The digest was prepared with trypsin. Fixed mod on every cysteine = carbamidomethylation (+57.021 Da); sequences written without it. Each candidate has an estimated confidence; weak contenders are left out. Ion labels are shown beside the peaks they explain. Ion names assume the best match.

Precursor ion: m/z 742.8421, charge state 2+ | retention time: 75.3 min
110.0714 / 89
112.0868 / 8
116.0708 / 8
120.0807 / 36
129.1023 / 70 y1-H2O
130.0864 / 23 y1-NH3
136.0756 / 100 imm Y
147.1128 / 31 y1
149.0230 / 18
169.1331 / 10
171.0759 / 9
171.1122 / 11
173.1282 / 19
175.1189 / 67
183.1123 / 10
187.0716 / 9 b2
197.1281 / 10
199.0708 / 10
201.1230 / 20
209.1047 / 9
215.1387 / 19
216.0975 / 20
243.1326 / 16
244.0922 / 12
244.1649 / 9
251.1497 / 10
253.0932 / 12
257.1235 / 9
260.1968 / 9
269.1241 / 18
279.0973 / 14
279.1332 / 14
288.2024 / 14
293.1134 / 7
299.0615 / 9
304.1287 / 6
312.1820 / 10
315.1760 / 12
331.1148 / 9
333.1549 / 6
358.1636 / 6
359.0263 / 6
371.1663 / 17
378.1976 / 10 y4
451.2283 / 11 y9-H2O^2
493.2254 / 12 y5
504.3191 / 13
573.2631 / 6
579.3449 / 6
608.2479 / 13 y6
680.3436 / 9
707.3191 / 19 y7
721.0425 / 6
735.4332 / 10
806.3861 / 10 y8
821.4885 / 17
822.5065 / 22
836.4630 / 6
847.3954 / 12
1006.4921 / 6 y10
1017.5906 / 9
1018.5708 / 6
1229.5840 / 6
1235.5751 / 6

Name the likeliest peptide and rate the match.
EGYESLVVDDGSSK 99%

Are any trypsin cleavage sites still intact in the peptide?
Zero.

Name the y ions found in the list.
y1, y4, y5, y6, y7, y8 and y10.